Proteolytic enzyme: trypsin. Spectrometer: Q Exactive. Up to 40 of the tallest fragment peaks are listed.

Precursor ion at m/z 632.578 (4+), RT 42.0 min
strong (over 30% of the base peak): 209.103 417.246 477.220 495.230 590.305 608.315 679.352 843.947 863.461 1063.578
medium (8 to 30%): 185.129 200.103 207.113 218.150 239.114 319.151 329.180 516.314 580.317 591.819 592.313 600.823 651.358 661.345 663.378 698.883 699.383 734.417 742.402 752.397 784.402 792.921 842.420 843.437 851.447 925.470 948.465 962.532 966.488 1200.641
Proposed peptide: HAQGTIAYTTSPVHTVEAFVAQAK (prob. 99%)
Mods: none
Share of listed intensity explained: 85%
Order not shown by the fragments: H1-A2, Q3-T5, P12-V13, A21-Q22, A23-K24
Peak labels: 185.13: int IA | 200.10: int AQ | 209.10: b2 | 218.15: y2 | 239.11: b5-18^2 | 319.15: b3-18 | 329.18: y3-17 | 417.25: y4 | 477.22: b5-18 | 495.23: b5 | 516.31: y5 | 580.32: a6 | 590.31: b6-18 | 591.82: y11-18^2 | 592.31: y11-17^2 | 600.82: y11^2 | 608.32: b6 | 651.36: a7 | 661.35: b7-18 | 663.38: y6 | 679.35: b7 | 698.88: y13^2 | 699.38: y13^2 13C | 734.42: y7 | 742.40: y14^2 | 784.40: y15-17^2 | 792.92: y15^2 | 842.42: b8 | 863.46: y8 | 962.53: y9 | 1063.58: y10 | 1200.64: y11